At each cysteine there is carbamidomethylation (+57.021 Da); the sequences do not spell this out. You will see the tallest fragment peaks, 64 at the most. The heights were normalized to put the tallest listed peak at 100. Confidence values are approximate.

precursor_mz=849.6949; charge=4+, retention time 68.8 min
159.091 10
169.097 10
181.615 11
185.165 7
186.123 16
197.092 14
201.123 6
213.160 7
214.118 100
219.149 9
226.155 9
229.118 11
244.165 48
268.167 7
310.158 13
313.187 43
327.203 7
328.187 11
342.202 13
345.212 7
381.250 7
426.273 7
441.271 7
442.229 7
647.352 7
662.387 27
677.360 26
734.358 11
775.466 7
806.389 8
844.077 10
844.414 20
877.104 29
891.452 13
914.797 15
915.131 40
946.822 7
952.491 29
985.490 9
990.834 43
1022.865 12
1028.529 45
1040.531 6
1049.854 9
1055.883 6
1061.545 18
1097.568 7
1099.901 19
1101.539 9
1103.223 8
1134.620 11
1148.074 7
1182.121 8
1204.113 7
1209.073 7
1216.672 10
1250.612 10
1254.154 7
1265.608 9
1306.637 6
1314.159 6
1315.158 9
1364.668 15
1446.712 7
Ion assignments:
214.118,b2
244.165,y2
1028.529,y26(3+)
990.834,y25(3+)
313.187,b3
915.131,y23(3+) M+1
877.104,y22(3+)
952.491,y24(3+)
677.360,y6
844.414,y21(3+) M+1
1061.545,y27(3+)
186.123,a2
914.797,y23(3+)
197.092,b2-NH3
891.452,y8
342.202,internal LDL
328.187,y3-NH3
734.358,y18(3+)
229.118,internal LD
844.077,y21(3+)
226.155,y2-H2O
1265.608,y21(2+)
1315.158,y22(2+)
806.389,y20(3+)
345.212,y3
185.165,internal VL-CO
441.271,internal VLDL
327.203,y3-H2O
442.229,internal NVLD
213.160,internal VL
1209.073,y20(2+)
426.273,b4
201.123,internal LD-CO
1306.637,y22-NH3(2+)
Assignment: VNVLDLIVLTDYNNRTYRINDVDFGQTPK
Conf.: 0.90
Alternative assignments: none close
Modifications: none | Precursor mass error: -0.5 ppm | Matched intensity: 70% | Source protein: Protein piwi (piwi, Q9VKM1) | Residues: 284-312 | Observed mass: 3394.750 Da | Order not shown by the fragments: V1-N2, T10-D11, Y12-D21, V22-D23, F24-Q26, P28-K29

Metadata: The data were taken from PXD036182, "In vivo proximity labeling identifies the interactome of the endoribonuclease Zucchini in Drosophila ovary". organism=Drosophila melanogaster. The peptides result from digestion with trypsin. Acquisition: HCD on Orbitrap Eclipse.